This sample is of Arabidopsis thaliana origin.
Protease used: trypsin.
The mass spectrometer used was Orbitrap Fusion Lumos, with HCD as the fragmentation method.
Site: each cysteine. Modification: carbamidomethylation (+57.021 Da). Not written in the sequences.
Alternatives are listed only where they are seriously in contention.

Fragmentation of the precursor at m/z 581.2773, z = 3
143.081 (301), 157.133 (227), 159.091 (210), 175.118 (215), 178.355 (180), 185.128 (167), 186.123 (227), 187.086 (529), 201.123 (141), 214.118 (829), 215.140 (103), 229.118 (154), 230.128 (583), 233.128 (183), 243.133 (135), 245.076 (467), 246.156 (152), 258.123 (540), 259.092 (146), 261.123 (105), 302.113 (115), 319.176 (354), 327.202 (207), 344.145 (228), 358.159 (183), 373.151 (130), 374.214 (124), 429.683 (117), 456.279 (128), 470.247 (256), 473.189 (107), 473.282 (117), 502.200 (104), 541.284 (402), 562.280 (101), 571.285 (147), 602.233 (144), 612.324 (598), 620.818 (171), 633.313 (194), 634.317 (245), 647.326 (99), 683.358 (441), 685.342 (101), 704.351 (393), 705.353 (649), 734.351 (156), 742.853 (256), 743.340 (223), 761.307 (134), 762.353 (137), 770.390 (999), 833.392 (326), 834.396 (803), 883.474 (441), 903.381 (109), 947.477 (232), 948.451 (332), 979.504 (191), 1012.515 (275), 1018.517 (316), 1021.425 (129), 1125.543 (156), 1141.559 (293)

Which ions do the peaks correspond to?
175.12 is y1, 246.16 is y2, 470.25 is y4, 541.28 is y5, 612.32 is y6, 683.36 is y7, 770.39 is y8, 883.47 is y9, 1012.52 is y10, 1141.56 is y11, 571.29 is y11 2+, 620.82 is y12 2+, 685.34 is y13 2+, 742.85 is y14 2+, 258.12 is b2, 373.15 is b3, 562.28 is y11-H2O 2+, 230.13 is a2, 214.12 is internal AAA, 344.15 is internal DEV, 358.16 is internal EVE, 473.19 is internal DEVE, 159.09 is Imm-W

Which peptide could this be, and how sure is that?
#1 AWDEVEELSAAASHAR - 99%